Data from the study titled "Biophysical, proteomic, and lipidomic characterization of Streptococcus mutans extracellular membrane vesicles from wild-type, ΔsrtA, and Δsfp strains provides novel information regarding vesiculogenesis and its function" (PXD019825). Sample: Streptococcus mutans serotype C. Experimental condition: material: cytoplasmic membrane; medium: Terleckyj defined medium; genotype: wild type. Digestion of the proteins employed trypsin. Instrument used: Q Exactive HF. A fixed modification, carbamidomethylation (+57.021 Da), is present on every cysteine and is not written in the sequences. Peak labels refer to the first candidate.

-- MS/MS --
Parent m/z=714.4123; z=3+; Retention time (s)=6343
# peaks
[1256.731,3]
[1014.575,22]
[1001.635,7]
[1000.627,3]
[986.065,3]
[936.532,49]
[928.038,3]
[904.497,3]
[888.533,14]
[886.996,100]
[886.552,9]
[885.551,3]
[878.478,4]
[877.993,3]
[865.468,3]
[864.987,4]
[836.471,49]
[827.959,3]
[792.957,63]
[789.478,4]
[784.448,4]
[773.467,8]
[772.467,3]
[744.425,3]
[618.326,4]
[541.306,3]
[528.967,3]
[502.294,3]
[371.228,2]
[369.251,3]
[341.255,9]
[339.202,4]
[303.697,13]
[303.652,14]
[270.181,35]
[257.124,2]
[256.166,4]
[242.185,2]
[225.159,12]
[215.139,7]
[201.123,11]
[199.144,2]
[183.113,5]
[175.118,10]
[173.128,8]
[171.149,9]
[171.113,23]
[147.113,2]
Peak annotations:
ion	m/z
y1	175.118
y7	789.478
y14++	744.425
y15++	792.957
y16++	836.471
y17++	886.996
y18++	936.532
y19++	986.065
y20++	1014.575
b2	171.113
b3	270.181
b4	369.251
y15-NH3++	784.448
y16-NH3++	827.959
y17-H2O++	877.993
y17-NH3++	878.478
a3	242.185
a4	341.255
VV-CO internal	171.149
VT-CO internal	173.128
VT-H2O internal	183.113
VV internal	199.144
VT internal	201.123
IT internal	215.139
GVV internal	256.166
Peptide matches:
#1 IGVVTSPSGAVIRDIITTVSR, probability 0.99
Elemental formula: C93H165N27O30
Theoretical neutral mass: 2140.2216 Da
Precursor error: -3.0 ppm
Bond coverage: 9 of 20
Source protein: Exodeoxyribonuclease 7 large subunit (xseA, Q8DVB5)
Species: Streptococcus mutans
Observed mass: 2140.215 Da
Order not fixed by the main ion series: S8-D14, I15-S20